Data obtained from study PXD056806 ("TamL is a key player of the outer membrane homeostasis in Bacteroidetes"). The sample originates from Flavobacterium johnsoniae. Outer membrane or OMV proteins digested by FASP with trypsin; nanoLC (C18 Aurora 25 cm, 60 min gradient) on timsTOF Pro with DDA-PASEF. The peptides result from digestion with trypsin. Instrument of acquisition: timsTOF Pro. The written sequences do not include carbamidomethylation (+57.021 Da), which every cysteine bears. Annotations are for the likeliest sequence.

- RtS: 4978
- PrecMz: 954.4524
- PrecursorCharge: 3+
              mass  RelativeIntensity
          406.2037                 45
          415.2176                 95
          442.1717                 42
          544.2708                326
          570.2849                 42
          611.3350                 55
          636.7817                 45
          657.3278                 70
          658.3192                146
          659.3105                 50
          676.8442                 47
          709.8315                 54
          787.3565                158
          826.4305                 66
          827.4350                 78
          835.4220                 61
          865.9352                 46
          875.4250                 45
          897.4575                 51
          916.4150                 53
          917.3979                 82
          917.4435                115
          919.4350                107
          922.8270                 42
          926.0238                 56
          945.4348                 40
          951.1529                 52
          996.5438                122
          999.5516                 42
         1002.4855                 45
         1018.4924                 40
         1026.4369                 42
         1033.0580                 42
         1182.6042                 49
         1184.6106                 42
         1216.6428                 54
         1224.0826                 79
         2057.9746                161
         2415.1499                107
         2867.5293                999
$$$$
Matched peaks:
m/z 415.2176: b4
m/z 544.2708: y5
m/z 611.3350: b6
m/z 658.3192: y6
m/z 787.3565: y7
m/z 826.4305: b8
m/z 897.4575: b9
m/z 916.4150: y8
m/z 996.5438: b10
m/z 1182.6042: b12
m/z 1224.0826: y22++
m/z 2057.9746: b19-NH3
m/z 2415.1499: b22
Candidate sequences: {"EVVSPVSQAVGEMLENYLEENPNDAK": "good, 90%"}
Mods: none
Chemical formula: C122H193N31O46S
Precursor mass error: -2.9 ppm
Bond coverage: 11 of 25
Taxon: Flavobacterium johnsoniae
Observed mass: 2860.335 Da
Residues whose order the peaks leave open: E1-S4, P5-V6, S7-Q8, G11-E12, M13-L18, N23-K26